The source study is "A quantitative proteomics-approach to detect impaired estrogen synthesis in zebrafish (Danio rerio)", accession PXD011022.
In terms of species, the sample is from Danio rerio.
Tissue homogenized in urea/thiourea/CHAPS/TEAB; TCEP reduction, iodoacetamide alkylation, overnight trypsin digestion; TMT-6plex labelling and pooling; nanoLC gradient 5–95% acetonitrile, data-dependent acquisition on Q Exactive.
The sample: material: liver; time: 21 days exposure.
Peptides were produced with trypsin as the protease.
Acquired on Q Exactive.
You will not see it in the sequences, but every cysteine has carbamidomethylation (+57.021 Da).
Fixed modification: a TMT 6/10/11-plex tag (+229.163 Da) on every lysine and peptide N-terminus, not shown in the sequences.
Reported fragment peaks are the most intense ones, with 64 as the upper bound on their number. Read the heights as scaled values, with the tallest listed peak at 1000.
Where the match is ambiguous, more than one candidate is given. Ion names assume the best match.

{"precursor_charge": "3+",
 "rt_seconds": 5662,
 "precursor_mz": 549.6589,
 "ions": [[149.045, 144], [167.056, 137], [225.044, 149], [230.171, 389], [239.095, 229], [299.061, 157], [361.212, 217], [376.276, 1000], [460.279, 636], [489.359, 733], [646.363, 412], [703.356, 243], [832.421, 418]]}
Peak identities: y1 +K (376.276), y2 +I (489.359), b1 +M (361.212), b2 +V (460.279), b3 +W (646.363), b5 +EG (832.421), whole tag (230.171)
Likeliest peptide: MVWEGLNVIK
Chance of being right: 99%
Mods: only the fixed ones | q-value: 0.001 | Protein's organism: Danio rerio | Order not shown by the fragments: E4-G5, L6-V8